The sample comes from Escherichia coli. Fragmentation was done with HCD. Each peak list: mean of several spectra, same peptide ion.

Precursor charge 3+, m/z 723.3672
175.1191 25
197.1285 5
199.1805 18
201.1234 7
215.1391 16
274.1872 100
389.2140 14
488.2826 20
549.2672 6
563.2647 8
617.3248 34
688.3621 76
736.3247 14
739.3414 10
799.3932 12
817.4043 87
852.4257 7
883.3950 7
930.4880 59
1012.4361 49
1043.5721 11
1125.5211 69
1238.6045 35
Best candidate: GTDPDHIFEILLEAEVDVR
Estimated confidence: confident, 99%
Backbone bonds with an ion: 12 of 18
Taxon: Escherichia coli
Residues the ladder does not order: G1-I7
Identified fragments:
175.1191 25 y1
197.1285 5 ?
199.1805 18 ?
201.1234 7 ?
215.1391 16 ?
274.1872 100 y2
389.2140 14 y3
488.2826 20 y4
549.2672 6 ?
563.2647 8 b10 2+
617.3248 34 y5
688.3621 76 y6
736.3247 14 b7
739.3414 10 int. PDHIFE
799.3932 12 y7-H2O
817.4043 87 y7
852.4257 7 ?
883.3950 7 b8
930.4880 59 y8
1012.4361 49 b9
1043.5721 11 y9
1125.5211 69 b10
1238.6045 35 b11